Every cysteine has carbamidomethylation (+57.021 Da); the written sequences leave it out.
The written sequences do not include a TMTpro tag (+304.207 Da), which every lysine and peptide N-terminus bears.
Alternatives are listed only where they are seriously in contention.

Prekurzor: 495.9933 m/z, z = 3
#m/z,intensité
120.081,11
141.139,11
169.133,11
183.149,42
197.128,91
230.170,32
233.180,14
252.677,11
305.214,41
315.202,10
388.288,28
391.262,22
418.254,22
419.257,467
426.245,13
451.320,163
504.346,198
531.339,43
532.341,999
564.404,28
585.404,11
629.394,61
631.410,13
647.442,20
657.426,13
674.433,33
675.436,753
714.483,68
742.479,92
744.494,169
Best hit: RAPLRHK - 0.90
Modified residues: only the fixed ones
Theoretical neutral mass: 1484.9549 Da
Precursor mass error: +2.1 ppm
Cleavages seen: 4 of 6
Species: Rattus norvegicus
Ion assignments: 532.34 [b2], 504.35 [a2], 451.32 [y1], 742.48 [b4], 714.48 [a4], 629.39 [b3], 315.20 [b3^2+]

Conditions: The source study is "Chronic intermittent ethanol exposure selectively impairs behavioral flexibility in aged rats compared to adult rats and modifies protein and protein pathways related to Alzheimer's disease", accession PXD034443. Sample from Rattus norvegicus. Conditions of this sample: material: hippocampus; time: young adult (8 weeks old at start); tmt mix: ethanol gavage and water gavage rats; fraction: 20. The enzyme used for digestion was trypsin. Instrument | Q Exactive HF.